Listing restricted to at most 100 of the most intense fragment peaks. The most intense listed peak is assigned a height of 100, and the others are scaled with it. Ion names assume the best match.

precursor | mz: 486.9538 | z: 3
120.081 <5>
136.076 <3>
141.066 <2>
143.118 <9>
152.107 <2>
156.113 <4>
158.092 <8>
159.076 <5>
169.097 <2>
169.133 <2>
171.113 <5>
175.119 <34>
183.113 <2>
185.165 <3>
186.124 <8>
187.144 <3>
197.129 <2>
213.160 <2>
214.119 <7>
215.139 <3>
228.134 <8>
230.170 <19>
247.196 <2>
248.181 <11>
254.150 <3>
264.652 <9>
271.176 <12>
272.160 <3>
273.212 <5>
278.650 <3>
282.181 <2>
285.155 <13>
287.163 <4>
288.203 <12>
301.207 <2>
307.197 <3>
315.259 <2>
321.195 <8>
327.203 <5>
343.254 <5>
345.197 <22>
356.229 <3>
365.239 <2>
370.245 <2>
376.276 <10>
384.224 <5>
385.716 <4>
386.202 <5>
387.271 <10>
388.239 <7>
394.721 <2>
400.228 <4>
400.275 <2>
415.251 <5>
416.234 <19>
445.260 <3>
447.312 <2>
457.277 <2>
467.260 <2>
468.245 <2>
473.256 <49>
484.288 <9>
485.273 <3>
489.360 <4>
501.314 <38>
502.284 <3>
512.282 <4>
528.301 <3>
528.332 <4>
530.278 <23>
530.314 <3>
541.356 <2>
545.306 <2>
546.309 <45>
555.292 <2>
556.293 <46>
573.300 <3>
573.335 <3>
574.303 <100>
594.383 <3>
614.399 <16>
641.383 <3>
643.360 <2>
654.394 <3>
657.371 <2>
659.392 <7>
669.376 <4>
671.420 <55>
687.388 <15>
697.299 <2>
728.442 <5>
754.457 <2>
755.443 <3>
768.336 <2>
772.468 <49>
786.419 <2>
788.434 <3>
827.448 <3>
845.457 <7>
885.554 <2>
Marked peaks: 175.12 y1 +R, 288.20 y2 +L, 387.27 y3 +V, 501.31 y4 +N, 614.40 y5 +L, 671.42 y6 +G, 772.47 y7 +T, 885.55 y8 +I, 345.20 b1 +[TMT6plex]-D, 416.23 b2 +A, 473.26 b3 +G, 574.30 b4 +T, 687.39 b5 +I, 788.43 b6 +T, 845.46 b7 +G, 158.09 y1-NH3, 271.18 y2-NH3, 370.25 y3-NH3, 484.29 y4-NH3, 654.39 y6-NH3, 754.46 y7-H2O, 755.44 y7-NH3, 556.29 b4-H2O, 669.38 b5-H2O, 827.45 b7-H2O, 388.24 a2, 445.26 a3, 546.31 a4, 659.39 a5, 141.07 int(GT-H2O), 143.12 int(GL-CO), 159.08 int(GT), 171.11 int(GL), 185.17 int(VL-CO), 186.12 int(NV-CO), 187.14 int(TI-CO), 197.13 int(TI-H2O), 213.16 int(VL), 214.12 int(NV), 215.14 int(TI), 228.13 int(LN), 254.15 int(GTI-H2O), 272.16 int(GTI), 285.16 int(GLN), 327.20 int(LNV), 384.22 int(GLNV), 386.20 int(TGLN), 230.17 intact tag
Leading candidate: [TMT6plex]-DAGTITGLNVLR 99%
Mods: a TMT 6/10/11-plex tag on the N-terminus
Formula: C60[13C]4H112N17[15N]O20
Bond coverage: 11 of 11
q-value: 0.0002
From protein: Heat shock-related 70 kDa protein 2 (HSPA2, P54652)
Species: Homo sapiens
Precursor neutral mass: 1457.840 Da

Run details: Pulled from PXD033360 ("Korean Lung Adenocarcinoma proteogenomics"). The sample was sourced from Homo sapiens. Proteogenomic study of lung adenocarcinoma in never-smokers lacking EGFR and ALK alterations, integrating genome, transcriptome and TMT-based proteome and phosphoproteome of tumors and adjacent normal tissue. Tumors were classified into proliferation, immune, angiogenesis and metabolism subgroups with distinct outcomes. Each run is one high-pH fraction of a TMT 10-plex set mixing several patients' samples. Recorded for this sample: material: lung tissue; clinical group: never-smoker lung adenocarcinoma without EGFR or ALK alteration; extract: tryptic peptides, high-pH reversed-phase fraction, global proteome; fraction: 1. Digest: trypsin. Instrument: Q Exactive; fragmentation: HCD.